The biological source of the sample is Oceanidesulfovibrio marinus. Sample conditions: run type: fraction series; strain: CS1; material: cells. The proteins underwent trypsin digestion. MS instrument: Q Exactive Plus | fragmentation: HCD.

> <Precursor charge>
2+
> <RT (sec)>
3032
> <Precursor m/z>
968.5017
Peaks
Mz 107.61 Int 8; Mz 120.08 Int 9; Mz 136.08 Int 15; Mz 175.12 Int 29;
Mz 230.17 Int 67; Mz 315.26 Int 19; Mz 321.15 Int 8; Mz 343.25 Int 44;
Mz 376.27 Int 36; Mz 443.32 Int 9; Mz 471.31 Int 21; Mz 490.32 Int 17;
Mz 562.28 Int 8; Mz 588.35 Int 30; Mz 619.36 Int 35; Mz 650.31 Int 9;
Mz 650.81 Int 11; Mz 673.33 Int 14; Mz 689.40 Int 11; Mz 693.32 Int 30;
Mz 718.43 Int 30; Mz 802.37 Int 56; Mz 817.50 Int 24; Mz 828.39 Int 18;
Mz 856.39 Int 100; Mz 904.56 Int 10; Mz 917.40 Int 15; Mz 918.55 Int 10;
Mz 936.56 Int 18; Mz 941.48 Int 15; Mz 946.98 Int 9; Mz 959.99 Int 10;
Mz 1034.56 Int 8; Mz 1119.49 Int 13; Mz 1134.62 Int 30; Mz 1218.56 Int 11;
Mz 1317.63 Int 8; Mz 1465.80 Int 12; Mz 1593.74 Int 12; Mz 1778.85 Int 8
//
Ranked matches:
#1 (tmt)-LFEVVTTN(deam)ETSFYR [99%]
Mods: a TMT 6/10/11-plex tag on the N-terminus and deamidation on N8
Calculated mass: 1934.9828 Da
Backbone bonds with an ion: 10 of 13
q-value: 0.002
Protein: protein-glutamate O-methyltransferase (DQK91_12875, A0A6P1ZFV8)
Protein positions: 81-94
Measured neutral mass: 1934.989 Da
Fragment assignments:
m/z 230.17: whole tag
m/z 802.37: y6
m/z 343.25: b1
m/z 619.36: b3
m/z 718.43: b4
m/z 1134.62: b8
m/z 175.12: y1
m/z 817.50: b5
m/z 315.26: a1
m/z 490.32: b2
m/z 136.08: Y immonium
m/z 917.40: y7
m/z 673.33: y5
m/z 1119.49: y9
m/z 1593.74: y13
m/z 650.81: y11-NH3^2
m/z 1218.56: y10
m/z 918.55: b6
m/z 959.99: precursor-NH3^2
m/z 650.31: y11-H2O^2
m/z 120.08: F immonium
m/z 1317.63: y11
m/z 321.15: y2-NH3